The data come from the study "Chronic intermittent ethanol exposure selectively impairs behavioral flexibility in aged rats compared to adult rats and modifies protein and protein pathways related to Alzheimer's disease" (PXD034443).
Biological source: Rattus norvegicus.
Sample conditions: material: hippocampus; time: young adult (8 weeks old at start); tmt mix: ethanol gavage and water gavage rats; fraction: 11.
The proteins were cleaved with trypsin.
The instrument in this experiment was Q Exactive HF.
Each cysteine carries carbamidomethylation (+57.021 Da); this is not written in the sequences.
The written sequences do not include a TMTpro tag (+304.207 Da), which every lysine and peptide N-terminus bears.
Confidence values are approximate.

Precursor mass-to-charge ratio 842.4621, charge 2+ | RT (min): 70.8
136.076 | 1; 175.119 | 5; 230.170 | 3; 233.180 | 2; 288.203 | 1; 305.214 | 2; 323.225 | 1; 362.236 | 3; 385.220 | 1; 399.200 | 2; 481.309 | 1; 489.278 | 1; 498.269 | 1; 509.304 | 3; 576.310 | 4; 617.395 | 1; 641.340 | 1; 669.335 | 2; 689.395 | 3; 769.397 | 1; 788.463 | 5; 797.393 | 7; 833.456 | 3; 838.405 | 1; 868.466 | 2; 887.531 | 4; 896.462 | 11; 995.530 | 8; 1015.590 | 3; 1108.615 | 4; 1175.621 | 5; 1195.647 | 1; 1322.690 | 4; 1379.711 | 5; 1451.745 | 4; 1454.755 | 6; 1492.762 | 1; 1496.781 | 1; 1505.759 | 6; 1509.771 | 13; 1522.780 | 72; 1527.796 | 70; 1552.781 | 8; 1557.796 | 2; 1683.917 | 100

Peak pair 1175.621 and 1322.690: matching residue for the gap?
The observed gap, 147.069, agrees with the residue mass of phenylalanine (F), 147.068.

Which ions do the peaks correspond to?
| m/z | ion |
|---|---|
| 175.119 | y(1) |
| 288.203 | y(2) |
| 489.278 | y(4) |
| 576.310 | y(5) |
| 689.395 | y(6) |
| 788.463 | y(7) |
| 887.531 | y(8) |
| 1015.590 | y(9) |
| 1175.621 | y(10) |
| 1322.690 | y(11) |
| 362.236 | b(1) |
| 509.304 | b(2) |
| 669.335 | b(3) |
| 797.393 | b(4) |
| 896.462 | b(5) |
| 995.530 | b(6) |
| 1108.615 | b(7) |
| 1195.647 | b(8) |
| 385.220 | y(3)-17 |
| 481.309 | a(2) |
| 641.340 | a(3) |
| 769.397 | a(4) |
| 868.466 | a(5) |
| 833.456 | prec-18^2+ |
| 1683.917 | prec |
| 305.214 | whole tag |

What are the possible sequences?
GFCQVVISSNLR
Certainty: 99%
Alternative assignments: none close

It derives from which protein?
Solute carrier family 12 member 5 (Slc12a5, Q63633), residues 763 to 774.